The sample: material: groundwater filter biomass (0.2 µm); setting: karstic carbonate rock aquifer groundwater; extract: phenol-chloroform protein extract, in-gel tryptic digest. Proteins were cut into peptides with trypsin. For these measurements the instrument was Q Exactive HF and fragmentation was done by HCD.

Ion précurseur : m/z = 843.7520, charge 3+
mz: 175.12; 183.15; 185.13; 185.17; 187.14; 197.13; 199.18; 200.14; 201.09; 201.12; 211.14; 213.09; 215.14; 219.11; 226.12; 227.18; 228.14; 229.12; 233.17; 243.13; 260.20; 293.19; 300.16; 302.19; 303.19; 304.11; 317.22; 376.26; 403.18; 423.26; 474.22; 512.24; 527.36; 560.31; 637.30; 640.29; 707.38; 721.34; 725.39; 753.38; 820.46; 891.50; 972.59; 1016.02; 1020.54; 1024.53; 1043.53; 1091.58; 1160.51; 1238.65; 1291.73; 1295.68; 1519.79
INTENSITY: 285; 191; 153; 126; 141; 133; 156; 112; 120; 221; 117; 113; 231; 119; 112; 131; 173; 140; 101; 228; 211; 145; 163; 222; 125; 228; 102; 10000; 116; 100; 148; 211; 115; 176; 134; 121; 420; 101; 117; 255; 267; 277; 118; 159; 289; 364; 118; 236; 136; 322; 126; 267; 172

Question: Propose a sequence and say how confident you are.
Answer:
1) TSDVAGDGTTTATIFAEAIFNEGLK | 0.99

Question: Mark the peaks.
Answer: y2+ 260.20, b3+ 304.11, y3+ 317.22, b4+ 403.18, b5+ 474.22, y5+ 560.31, y6+ 707.38, y7+ 820.46, y8+ 891.50, y9+ 1020.54, y10+ 1091.58, b13-H2O+ 1160.51, y11+ 1238.65

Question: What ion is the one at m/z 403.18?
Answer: Identity of m/z 403.18: b4+ - the first 4 residues (TSDV), charge 1+.

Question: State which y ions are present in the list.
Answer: y2, y3, y5, y6, y7, y8, y9, y10 and y11.

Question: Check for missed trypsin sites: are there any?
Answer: No missed cleavages.

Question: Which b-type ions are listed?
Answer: b3, b4 and b5.